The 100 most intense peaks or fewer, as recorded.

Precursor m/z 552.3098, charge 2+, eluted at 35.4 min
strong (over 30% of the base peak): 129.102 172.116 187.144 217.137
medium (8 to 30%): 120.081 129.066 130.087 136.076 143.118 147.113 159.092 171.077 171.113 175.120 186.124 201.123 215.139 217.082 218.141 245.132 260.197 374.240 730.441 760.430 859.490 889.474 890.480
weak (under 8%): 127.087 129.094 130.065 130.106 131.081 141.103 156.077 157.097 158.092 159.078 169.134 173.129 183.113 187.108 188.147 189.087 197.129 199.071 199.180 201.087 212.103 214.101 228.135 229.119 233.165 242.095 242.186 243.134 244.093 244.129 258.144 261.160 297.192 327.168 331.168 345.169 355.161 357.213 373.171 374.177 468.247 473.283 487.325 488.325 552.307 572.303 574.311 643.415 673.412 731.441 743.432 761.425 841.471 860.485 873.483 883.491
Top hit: MIESGVINLK
Probability correct: 99%
PTMs: none
Formula: C48H86N12O15S
Precursor error: -0.5 ppm
Explained intensity: 36%
Bond coverage: 7 of 9
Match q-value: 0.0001
Protein match: ATP synthase F(1) complex catalytic subunit beta, mitochondrial (Atp5f1b, P56480)
Organism: Mus musculus
Observed mass: 1102.605 Da
Order taken from the database: M1-I2, G5-V6
Fragment assignments: 217.137 [a2]; 129.102 [y1-H2O]; 859.490 [y8]; 147.113 [y1]; 374.240 [y3]; 245.132 [b2]; 130.087 [y1-NH3]; 260.197 [y2]; 730.441 [y7]; 218.141 [a2 isotope]; 487.325 [y4]; 357.213 [y3-NH3]; 731.441 [y7 isotope]; 643.415 [y6]; 244.129 [int. SGV]; 552.307 [p++]; 374.177 [b3]; 488.325 [y4 isotope]; 373.171 [int. ESGV]; 242.186 [y2-H2O]; 130.106 [y1-H2O isotope]

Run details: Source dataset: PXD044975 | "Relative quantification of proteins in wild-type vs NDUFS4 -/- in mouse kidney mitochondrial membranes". Derived from Mus musculus. The study examines how loss of complex I subunit NDUFS4, in a mouse model of Leigh syndrome, affects complex I structure, assembly and function. This dataset gives label-free relative quantification of proteins in kidney mitochondrial membranes from wild-type and ndufs4 knockout littermates, with repeated injections of one sample per genotype. Recorded for this sample: material: kidney mitochondrial membranes; genotype: Ndufs4 knockout (-/-); health: Leigh syndrome model; time: age 4-5 weeks. The sample was digested using trypsin. Instrument: Q Exactive HF, HCD.